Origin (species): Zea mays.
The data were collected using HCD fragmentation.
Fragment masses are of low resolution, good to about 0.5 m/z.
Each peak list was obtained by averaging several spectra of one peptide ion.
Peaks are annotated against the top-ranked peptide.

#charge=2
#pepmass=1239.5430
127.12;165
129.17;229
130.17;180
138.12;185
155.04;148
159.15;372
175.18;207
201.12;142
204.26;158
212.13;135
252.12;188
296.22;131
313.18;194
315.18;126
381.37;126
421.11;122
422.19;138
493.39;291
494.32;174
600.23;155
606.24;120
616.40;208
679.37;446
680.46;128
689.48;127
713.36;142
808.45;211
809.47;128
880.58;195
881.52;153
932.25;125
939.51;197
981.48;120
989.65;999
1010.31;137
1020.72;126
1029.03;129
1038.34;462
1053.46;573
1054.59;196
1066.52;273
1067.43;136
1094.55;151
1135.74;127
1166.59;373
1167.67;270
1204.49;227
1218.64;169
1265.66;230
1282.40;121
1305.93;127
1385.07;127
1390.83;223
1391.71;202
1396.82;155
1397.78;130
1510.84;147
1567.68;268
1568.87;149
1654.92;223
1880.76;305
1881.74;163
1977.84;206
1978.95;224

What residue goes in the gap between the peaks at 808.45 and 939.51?
The gap amounts to 131.06; the matching residue is methionine (M) at residue mass 131.04.

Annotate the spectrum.
989.65 = y17++, 1053.46 = y8+, 1038.34 = y18++, 679.37 = y5+, 1166.59 = y9+, 1880.76 = y16+, 493.39 = y4+, 1066.52 = y19++, 1167.67 = y9+ iso1, 1567.68 = y13+, 1265.66 = y10+, 1978.95 = y17+ iso1, 1654.92 = y14+, 808.45 = y6+, 175.18 = y1+, 1977.84 = y17+, 939.51 = y7+, 1054.59 = y8+ iso1, 1881.74 = y16+ iso1, 1396.82 = y11+, 1568.87 = y13+ iso1, 1510.84 = y12+, 1397.78 = y11+ iso1, 1029.03 = y18-H2O++, 809.47 = y6+ iso1, 680.46 = y5+ iso1

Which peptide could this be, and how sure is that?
{"WC[+57.0215]GPPPESGNMVINMEWGNFR": 0.99}

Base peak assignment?
It is y17++ at m/z 989.65: the last 17 residues (PPESGNMVINMEWGNFR), charge 2+.

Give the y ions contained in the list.
y1, y4, y5, y6, y7, y8, y9, y10, y11, y12, y13, y14, y16, y17, y18 and y19.

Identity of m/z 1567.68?
For m/z 1567.68, the assignment is y13+: the last 13 residues (GNMVINMEWGNFR), charge 1+.